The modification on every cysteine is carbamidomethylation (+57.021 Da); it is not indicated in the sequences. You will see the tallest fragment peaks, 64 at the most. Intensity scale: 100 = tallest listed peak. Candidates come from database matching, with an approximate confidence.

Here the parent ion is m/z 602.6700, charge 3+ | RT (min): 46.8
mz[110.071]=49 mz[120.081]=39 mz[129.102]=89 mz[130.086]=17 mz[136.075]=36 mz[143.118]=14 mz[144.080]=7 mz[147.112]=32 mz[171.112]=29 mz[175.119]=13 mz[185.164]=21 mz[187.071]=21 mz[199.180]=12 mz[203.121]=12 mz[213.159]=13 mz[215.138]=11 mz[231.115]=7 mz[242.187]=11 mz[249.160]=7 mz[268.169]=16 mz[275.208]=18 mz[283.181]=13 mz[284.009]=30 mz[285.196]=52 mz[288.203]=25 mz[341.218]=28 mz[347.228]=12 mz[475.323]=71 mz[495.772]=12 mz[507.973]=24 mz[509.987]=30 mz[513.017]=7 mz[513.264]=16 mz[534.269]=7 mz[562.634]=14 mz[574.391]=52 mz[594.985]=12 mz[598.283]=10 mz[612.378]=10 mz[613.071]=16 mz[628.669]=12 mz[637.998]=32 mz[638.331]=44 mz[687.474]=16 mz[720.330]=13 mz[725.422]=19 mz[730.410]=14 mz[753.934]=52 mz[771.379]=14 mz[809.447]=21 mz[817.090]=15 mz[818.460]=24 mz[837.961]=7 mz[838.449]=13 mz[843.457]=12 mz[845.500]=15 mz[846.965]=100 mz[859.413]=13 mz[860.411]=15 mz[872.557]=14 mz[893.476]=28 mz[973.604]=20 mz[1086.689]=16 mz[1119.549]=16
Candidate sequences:
#1 LGEGPEHLTGQLVSLKK (good)
Error: -9.1 ppm | Bonds covered: 13 of 16 | Precursor neutral mass: 1804.988 Da | Order taken from the database: P5-E6, G10-Q11, S14-L15
Peak annotations:
147.112  y1
275.208  y2
475.323  y4
574.391  y5
687.474  y6
872.557  y8
973.604  y9
1086.689  y10
612.378  y11^2
725.422  y13^2
753.934  y14^2
818.460  y15^2
846.965  y16^2
171.112  b2
720.330  b7
1119.549  b11
129.102  y1-H2O
130.086  y1-NH3
809.447  y15-H2O^2
837.961  y16-H2O^2
838.449  y16-NH3^2
143.118  a2
185.164  int. LV-CO
187.071  int. GE
213.159  int. LV
215.138  int. LT
242.187  int. LK
341.218  int. QLV
110.071  Imm-H

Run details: Organism: Homo sapiens. The experiment used HCD for fragmentation.